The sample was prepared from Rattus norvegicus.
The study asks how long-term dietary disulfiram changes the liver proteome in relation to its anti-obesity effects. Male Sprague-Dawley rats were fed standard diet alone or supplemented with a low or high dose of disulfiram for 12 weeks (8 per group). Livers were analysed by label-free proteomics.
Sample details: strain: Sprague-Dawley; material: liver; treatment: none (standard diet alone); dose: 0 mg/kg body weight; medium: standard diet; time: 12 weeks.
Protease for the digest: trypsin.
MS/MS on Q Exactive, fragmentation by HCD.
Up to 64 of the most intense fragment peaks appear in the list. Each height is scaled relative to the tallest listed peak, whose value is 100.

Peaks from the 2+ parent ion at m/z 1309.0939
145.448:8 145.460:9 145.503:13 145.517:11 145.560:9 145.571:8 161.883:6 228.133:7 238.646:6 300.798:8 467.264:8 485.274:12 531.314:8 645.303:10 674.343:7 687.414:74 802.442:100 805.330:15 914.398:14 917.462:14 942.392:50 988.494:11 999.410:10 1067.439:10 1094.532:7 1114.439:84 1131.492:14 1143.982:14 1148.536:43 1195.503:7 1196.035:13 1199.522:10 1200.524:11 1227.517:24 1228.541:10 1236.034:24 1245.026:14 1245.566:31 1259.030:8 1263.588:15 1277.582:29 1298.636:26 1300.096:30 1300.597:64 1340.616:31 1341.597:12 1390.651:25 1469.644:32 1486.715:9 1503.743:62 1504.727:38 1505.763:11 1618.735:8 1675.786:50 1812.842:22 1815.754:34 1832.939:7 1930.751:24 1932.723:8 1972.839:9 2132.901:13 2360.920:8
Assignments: {"228.133": "b2", "467.264": "b4-H2O", "485.274": "b4", "531.314": "y5", "645.303": "b5", "687.414": "y6", "802.442": "y7", "805.330": "b6", "914.398": "a7", "917.462": "y8", "942.392": "b7", "988.494": "y9", "999.410": "b8", "1114.439": "b9", "1131.492": "y19^2+", "1143.982": "b19^2+", "1148.536": "y10", "1199.522": "a10", "1200.524": "b20^2+", "1227.517": "b10", "1236.034": "b21^2+", "1277.582": "y11", "1300.096": "precursor-H2O^2+", "1300.597": "precursor-NH3^2+", "1340.616": "b11", "1390.651": "y12", "1469.644": "b12", "1486.715": "y13-NH3", "1503.743": "y13", "1675.786": "y15", "1812.842": "y16", "1815.754": "b15", "1930.751": "b16", "2132.901": "y18"}
Peptide call: INKEC[+57.0215]C[+57.0215]HGDLLEC[+57.0215]ADDRAELAK, probability 0.99
Modifications: carbamidomethylation on C5, carbamidomethylation on C6 and carbamidomethylation on C13
Elemental formula: C105H173N33O39S3
Bonds covered: 19 of 21
Source protein: Albumin (Alb, P02770)
Taxon: Rattus norvegicus
Observed mass: 2616.173 Da
Residues whose order the peaks leave open: I1-N2, A18-E19